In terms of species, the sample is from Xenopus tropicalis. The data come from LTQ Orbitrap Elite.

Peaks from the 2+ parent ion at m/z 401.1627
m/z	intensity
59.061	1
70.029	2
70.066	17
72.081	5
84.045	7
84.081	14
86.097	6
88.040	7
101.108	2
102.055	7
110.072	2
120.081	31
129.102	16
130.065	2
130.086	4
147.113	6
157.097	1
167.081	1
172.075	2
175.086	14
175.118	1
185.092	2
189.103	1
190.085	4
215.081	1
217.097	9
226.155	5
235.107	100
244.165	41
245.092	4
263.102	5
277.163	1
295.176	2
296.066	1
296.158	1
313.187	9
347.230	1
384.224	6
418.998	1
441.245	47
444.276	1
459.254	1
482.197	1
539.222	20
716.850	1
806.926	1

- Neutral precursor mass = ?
  By the relation M = (m/z − 1.00728) × 2, M is 800.311 Da.

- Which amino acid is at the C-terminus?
  Lysine, symbol K.

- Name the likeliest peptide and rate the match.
  DFGAS[Phospho]PK 0.99

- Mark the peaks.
  imm. P: 70.066
imm. K-NH3: 84.081
a1+: 88.040
imm. K: 101.108
imm. F: 120.081
y1-H2O+: 129.102
y1-NH3+: 130.086
y1+: 147.113
y2-H2O+: 226.155
a2+: 235.107
y2+: 244.165
b2-H2O+: 245.092
b2+: 263.102
int GAS[Phospho]: 296.066
y3-H3PO4+: 313.187
y4-H3PO4+: 384.224
y5-H3PO4+: 441.245
y4+: 482.197
y5+: 539.222

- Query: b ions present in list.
  b2.

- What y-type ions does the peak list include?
  y1, y2, y4 and y5.

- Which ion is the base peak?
  m/z 235.107 corresponds to a2+, i.e. the first 2 residues (DF), charge 1+, minus CO.

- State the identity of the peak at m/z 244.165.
  That's y2+ at m/z 244.165, in other words the last 2 residues (PK), charge 1+.